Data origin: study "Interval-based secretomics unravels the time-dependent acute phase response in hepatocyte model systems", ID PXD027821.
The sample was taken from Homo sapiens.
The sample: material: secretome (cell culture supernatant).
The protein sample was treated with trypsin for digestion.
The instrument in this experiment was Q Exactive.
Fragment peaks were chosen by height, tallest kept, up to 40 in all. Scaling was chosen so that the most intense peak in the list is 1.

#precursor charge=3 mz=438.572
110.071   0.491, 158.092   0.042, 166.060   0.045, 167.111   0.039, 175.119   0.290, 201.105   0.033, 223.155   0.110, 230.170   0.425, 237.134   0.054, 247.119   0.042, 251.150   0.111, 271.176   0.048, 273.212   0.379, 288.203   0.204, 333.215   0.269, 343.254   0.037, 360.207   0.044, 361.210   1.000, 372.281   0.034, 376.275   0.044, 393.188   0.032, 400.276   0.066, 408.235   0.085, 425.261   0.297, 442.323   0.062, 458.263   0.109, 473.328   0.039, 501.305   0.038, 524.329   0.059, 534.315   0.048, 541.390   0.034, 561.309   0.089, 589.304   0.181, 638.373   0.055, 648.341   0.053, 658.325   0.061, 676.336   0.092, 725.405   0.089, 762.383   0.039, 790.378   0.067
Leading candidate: (tmt)-MPMSNVHLR, probability 0.99
Mods: a TMT 6/10/11-plex tag on the N-terminus | Calculated monoisotopic mass: 1312.6947 Da | Intensity explained: 81% | Bonds covered: 8 of 8 | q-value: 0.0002 | From protein: Aldehyde oxidase (AOX1, Q06278) | Residues: 1065-1073 | Taxon: Homo sapiens | Measured neutral mass: 1312.694 Da | Residues whose order the peaks leave open: none
Matched peaks:
mz,ion
110.071,Imm-H
158.092,y1-NH3
175.119,y1
223.155,int HL-CO
230.170,tag ion
237.134,int VH
251.150,int HL
271.176,y2-NH3
288.203,y2
333.215,a1
361.210,b1
408.235,y3-NH3
425.261,y3
458.263,b2
524.329,y4
561.309,a3
589.304,b3
638.373,y5
648.341,a4
658.325,b4-H2O
676.336,b4
725.405,y6
762.383,a5
790.378,b5